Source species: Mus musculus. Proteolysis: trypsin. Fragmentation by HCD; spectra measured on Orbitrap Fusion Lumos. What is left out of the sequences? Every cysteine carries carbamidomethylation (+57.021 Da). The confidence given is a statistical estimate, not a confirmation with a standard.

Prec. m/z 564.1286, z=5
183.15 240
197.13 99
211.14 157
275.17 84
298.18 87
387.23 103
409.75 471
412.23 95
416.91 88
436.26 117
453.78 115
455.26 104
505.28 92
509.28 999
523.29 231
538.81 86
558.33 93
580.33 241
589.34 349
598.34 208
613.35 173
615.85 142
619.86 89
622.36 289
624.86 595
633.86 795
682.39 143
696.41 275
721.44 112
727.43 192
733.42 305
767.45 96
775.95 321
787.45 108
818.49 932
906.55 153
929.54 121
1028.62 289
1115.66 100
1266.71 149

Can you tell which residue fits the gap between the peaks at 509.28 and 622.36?
Between the peaks lies a gap of 113.08, matching leucine or isoleucine (L/I), for which the residue mass is 113.08.

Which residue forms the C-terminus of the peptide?
Lysine (K).

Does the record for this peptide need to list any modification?
Reportable modification: yes; a diglycine remnant of ubiquitin on K2.

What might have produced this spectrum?
SK[GG]RPIPISTTAPPIQSPLPVIPHQK (99%)

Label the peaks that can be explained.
{"275.17": "y2", "412.23": "y3", "509.28": "y4", "622.36": "y5", "721.44": "y6", "818.49": "y7", "409.75": "y7 2+", "1028.62": "y9", "1115.66": "y10", "558.33": "y10 2+", "727.43": "y13 2+", "775.95": "y14 2+", "696.41": "b5", "906.55": "b7", "453.78": "b7 2+", "598.34": "b10 2+", "1266.71": "b11", "633.86": "b11 2+", "682.39": "b12 2+", "455.26": "b12 3+", "787.45": "b14 2+", "613.35": "y11-H2O 2+", "767.45": "y14-NH3 2+", "538.81": "b9-H2O 2+", "589.34": "b10-H2O 2+", "624.86": "b11-H2O 2+", "183.15": "internal PI-CO", "197.13": "internal PV", "211.14": "internal PI", "298.18": "internal PIS", "436.26": "internal PPIQ", "523.29": "internal PPIQS"}

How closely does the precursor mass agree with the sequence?
The m/z should be 564.1287 in theory, so the error is -0.2 ppm.

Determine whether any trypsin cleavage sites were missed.
The peptide contains none.

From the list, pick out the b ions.
b5, b7, b10, b11, b12 and b14.